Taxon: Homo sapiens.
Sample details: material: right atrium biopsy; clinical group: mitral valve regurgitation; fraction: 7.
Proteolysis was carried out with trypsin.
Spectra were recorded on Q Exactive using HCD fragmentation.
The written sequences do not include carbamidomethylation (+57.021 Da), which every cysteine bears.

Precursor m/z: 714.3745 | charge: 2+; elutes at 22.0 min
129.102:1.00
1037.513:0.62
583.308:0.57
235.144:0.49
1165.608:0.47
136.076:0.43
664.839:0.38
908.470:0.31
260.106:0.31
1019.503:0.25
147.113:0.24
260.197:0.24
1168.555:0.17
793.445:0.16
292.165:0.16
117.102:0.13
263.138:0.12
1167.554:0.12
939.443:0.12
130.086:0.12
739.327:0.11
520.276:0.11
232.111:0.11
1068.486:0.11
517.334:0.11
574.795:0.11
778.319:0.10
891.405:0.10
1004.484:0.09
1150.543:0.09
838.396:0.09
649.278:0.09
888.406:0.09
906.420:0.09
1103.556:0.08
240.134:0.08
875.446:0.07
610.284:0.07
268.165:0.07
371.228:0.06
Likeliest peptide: VYKEDFEKEIK (0.99)
Error: +0.0 ppm; Explained intensity: 75%; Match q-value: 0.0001; From protein: Nebulette (NEBL, O76041); Protein positions: 374-384; Measured neutral mass: 1426.734 Da; Order not fixed by the main ion series: F6-E7, K8-E9
Interpreted peaks:
y(1)-H2O	129.10
y(1)-NH3	130.09
immonium Y	136.08
y(1)	147.11
a(2)	235.14
y(2)	260.20
b(2)	263.14
YK internal	292.17
y(3)-H2O	371.23
y(4)	517.33
b(4)	520.28
y(9)-NH3^2	574.80
y(9)^2	583.31
y(10)^2	664.84
y(6)	793.45
y(7)	908.47
y(8)-H2O	1019.50
y(8)	1037.51
b(9)-H2O	1150.54
y(9)	1165.61
b(9)	1168.56
Likely interfering peptide: VCVETVESGAM[Oxidation]TK (2+, m/z 713.83): b(2) 260.11, y(6) 610.28, y(7) 739.33, y(8) 838.40, y(9) 939.44, y(10) 1068.49, y(11) 1167.55